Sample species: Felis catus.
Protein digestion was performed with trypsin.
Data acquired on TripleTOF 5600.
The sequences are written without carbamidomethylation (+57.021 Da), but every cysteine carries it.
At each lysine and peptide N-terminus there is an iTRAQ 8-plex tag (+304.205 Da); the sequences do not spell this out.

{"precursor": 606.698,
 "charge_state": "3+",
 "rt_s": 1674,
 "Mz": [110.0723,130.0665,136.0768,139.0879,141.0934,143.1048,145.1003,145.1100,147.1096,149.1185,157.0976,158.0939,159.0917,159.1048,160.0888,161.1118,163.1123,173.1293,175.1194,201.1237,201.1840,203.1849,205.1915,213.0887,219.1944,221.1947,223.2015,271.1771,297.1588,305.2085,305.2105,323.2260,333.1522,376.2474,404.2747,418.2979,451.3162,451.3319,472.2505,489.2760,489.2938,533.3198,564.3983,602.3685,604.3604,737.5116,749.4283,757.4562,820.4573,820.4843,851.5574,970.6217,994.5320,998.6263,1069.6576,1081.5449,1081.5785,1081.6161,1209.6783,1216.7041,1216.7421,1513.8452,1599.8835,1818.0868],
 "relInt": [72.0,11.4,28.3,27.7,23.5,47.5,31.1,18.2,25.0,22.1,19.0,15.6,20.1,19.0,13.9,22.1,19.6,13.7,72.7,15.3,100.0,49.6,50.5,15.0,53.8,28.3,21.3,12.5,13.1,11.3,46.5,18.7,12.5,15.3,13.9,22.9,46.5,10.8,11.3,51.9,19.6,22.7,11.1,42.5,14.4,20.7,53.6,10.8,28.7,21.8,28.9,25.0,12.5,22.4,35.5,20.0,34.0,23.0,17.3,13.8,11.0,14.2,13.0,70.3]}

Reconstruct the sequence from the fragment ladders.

The precursor appears at m/z 606.698 with charge 3+; its neutral mass is 1817.072 Da.

y ions: C-terminus first, starting mass water plus a proton (19.018):
y1 175.1194: +156.1016 = R
y? 489.2760: +314.1566 = a gap that fits Q + W (order open)
y? 602.3685: +113.0925 = L/I
y? 749.4283: +147.0598 = F
y? 820.4573: +71.0290 = A
y? 1081.5785: +261.1212 = a gap that fits F + N (order open)
MH+ minus the last y ion: 736.50 = K(+304.21) with the terminal +304.21

b series, read from the N-terminus, starting from a proton (1.007):
b1 737.5116: +736.5043 = K(+304.21) with the terminal +304.21
b2 851.5574: +114.0458 = N
b3 998.6263: +147.0689 = F
b4 1069.6576: +71.0313 = A
b5 1216.7421: +147.0845 = F

So far the sequence reads KNFAFL<314.1566>R, with masses in place of the unread parts. Mass does not tell L from I, so L stands for either.

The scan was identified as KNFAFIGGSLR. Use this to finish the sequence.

314.1566: GGSL, 314.159 by calculation
Whole peptide: calculated 1817.077 Da, measured 1817.072.

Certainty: 99%
Peaks accounted for:
- y1, 175.1194
- precursor, 1818.0868
- y7, 749.4283
- y5, 489.2760
- whole tag, 305.2105
- y6, 602.3685
- b4, 1069.6576
- y10, 1081.5785
- b2, 851.5574
- y8, 820.4573
- a3, 970.6217
- b3, 998.6263
- b1, 737.5116
- y1-17, 158.0939
- b9-17, 1513.8452
- y2-17, 271.1771
- y5-17, 472.2505
- b5, 1216.7421